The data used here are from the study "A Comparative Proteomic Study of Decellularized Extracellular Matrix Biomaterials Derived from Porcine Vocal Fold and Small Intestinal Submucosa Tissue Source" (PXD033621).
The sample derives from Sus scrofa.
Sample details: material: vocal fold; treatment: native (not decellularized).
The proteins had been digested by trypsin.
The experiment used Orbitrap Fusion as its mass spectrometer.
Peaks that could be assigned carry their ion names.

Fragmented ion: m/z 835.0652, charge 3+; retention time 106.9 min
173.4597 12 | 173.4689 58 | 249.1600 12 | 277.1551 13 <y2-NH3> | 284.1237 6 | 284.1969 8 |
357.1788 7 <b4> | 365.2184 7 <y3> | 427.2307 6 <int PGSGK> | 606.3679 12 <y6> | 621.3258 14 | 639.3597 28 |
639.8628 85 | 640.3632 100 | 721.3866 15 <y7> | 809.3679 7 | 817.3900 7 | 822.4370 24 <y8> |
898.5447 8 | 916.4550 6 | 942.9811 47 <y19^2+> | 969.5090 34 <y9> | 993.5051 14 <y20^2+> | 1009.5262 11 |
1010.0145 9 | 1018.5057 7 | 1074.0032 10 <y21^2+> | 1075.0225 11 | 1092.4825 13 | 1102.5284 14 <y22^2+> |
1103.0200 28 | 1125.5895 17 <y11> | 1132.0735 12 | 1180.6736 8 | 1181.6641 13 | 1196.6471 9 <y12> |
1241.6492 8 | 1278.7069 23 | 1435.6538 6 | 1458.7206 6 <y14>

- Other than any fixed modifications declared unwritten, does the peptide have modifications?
  Yes. Reportable: carboxymethylation on C5.

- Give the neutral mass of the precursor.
  2502.174 Da, calculated as (m/z − 1.00728) × 3.

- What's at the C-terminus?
  Lysine, symbol K.

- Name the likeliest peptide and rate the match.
  ADIGC(cm)TPGSGKDFAGVFTDAGLAFK
Confidence: secure

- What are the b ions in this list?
  b4.

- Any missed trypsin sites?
  The sequence shows 1: after K11.

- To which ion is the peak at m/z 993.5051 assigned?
  m/z 993.5051, ion y20^2+, the last 20 residues (TPGSGKDFAGVFTDAGLAFK), charge 2+.

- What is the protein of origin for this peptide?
  Complement C3 (C3, P01025), residues 621 to 645; number of other genes with the same peptide: 2.